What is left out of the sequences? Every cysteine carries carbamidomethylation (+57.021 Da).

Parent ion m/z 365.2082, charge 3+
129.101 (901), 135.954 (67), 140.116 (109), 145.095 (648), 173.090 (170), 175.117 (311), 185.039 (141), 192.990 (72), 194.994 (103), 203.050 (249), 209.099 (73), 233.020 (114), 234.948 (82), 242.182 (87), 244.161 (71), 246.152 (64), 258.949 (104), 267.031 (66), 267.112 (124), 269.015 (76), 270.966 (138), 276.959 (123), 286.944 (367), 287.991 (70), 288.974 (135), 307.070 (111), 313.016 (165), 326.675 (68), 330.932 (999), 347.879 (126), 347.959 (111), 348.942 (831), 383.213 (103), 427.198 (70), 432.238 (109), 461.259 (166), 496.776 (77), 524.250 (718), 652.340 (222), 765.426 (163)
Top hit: TAGVIKPHDR
P(correct): 99%
Elemental formula: C47H80N16O14
Error: -1.1 ppm
Share of listed intensity explained: 32%
Backbone bonds with an ion: 7 of 9
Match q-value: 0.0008
Precursor neutral mass: 1092.603 Da
Residues whose order the peaks leave open: G3-V4, H8-D9
Peaks accounted for: a2 at 145.095, b2 at 173.090, y1 at 175.117, y5^2 at 326.675, y6^2 at 383.213, y3 at 427.198, y8^2 at 461.259, y9^2 at 496.776, y4 at 524.250, y5 at 652.340, y6 at 765.426

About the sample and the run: The study identifies Nicotiana benthamiana proteins that bind RNA fragments or signal sequences involved in selective small-RNA accumulation. RNA baits were used to trap interacting proteins, which were then identified by LC-MS/MS. Sample conditions: organism: Nicotiana benthamiana. Proteins were proteolysed with trypsin. Instrument used: Orbitrap Exploris 480. Fragmentation used: HCD.